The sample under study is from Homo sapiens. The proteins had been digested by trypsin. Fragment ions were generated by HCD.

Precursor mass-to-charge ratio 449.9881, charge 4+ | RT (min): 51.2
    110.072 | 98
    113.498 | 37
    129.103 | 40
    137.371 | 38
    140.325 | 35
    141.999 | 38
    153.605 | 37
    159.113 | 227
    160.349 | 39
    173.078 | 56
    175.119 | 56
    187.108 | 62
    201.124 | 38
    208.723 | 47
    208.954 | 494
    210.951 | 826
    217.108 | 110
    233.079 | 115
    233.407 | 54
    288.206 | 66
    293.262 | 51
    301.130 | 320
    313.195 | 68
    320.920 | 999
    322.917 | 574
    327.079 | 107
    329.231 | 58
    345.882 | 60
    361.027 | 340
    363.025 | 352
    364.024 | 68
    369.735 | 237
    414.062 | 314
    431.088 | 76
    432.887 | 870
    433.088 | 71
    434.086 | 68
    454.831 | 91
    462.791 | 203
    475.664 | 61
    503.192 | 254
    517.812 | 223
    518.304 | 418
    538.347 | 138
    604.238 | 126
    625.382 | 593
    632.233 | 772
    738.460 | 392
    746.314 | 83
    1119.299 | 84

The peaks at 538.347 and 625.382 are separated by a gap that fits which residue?
Here the gap is 87.035, a match for serine (S) with its residue mass of 87.032.

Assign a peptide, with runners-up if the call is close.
{"HYSDELQSVISHLLR": "99%"}

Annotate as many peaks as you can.
110.07 [imm. H]; 175.12 [y(1)]; 288.21 [y(2)]; 301.13 [b(2)]; 313.20 [y(5) 2+]; 369.74 [y(6) 2+]; 462.79 [y(8) 2+]; 503.19 [b(4)]; 517.81 [y(9)-H2O 2+]; 518.30 [y(9)-NH3 2+]; 538.35 [y(4)]; 604.24 [a(5)]; 625.38 [y(5)]; 632.23 [b(5)]; 738.46 [y(6)]

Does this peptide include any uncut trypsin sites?
Count: 0.

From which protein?
Sorting nexin-4 (SNX4, O95219), residues 225 to 239.

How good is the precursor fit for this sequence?
m/z (calc) = 449.9877; error = +0.9 ppm.